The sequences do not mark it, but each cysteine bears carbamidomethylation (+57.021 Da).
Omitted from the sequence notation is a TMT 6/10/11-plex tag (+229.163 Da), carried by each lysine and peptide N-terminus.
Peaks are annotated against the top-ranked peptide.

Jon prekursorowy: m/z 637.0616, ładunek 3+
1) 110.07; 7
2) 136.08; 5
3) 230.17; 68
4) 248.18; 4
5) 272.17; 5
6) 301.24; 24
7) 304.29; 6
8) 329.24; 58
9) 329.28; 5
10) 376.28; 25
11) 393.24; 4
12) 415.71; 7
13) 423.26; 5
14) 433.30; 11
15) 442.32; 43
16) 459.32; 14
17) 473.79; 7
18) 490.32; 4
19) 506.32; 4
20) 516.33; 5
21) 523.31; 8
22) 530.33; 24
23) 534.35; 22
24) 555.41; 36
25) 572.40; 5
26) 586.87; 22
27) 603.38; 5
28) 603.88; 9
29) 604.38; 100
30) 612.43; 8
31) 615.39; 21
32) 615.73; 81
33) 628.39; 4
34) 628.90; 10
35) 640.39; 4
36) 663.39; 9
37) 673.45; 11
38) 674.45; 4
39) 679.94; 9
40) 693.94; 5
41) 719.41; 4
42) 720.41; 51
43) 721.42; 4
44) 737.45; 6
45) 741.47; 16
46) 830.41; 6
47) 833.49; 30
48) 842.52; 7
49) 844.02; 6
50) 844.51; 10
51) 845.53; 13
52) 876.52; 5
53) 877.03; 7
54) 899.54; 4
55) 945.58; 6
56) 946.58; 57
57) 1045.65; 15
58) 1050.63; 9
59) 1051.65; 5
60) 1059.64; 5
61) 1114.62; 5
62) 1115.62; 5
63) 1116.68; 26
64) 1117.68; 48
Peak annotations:
376.28  y1 +K
523.31  y2 +M[Oxidation]
737.45  y4 +TI
845.53  b3 +EKE
423.26  b3²⁺
473.79  b4²⁺ +T
1059.64  b5 +L
530.33  b5²⁺
586.87  b6²⁺ +I
693.94  b8²⁺ +TI
459.32  y2-CH4SO
572.40  y3-CH4SO
720.41  y4-NH3
833.49  y5-NH3
946.58  y6-NH3
628.39  b7-H2O²⁺
615.73  precursor-CH4SO³⁺
230.17  cleaved tag
Match: EKETLITIM[Oxidation]K
Reliability: 0.99
Modifications: oxidation on M9
Elemental formula: C77[13C]12H156N15[15N]3O24S
Backbone bonds with an ion: 6 of 9
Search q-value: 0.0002
Protein match: Secretogranin-3 (Scg3, P47868)
Protein positions: 298-307
Observed mass: 1908.163 Da
Probably mixed in: VLLGETGK (2+), giving y2 433.30, b2 442.32, y3 534.35, b3 555.41, b4 612.43, y4 663.39, b5 741.47, b6 842.52, b7 899.54

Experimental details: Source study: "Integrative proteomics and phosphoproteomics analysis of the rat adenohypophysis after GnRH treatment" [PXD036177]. Source organism: Rattus norvegicus. The sample: material: adenohypophysis; multiplexed conditions: negative control and GnRH (gonadorelin) treated. Proteins were proteolysed with trypsin. Instrument = Q Exactive HF; fragmentation = HCD.